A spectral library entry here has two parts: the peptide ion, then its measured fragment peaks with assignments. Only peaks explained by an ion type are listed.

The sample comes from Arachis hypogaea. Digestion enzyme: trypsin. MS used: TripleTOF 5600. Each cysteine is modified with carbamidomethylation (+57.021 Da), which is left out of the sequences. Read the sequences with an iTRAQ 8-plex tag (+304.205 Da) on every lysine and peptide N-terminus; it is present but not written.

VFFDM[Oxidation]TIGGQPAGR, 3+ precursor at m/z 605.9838
175.117 17 y1+
303.181 5 y3+
376.287 6 a1+
383.199 10 y4-NH3+
400.234 25 y4+
404.277 47 b1+
410.172 7 FFD internal
523.357 6 a2+
528.290 6 y5+
551.358 22 b2+
585.307 16 y6+
642.337 100 y7+
698.422 10 b3+
755.428 16 y8+
813.436 18 b4+
856.476 15 y9+
896.488 7 b5-CH4SO+
960.474 8 b5+
1061.522 9 b6+
Confidence: confident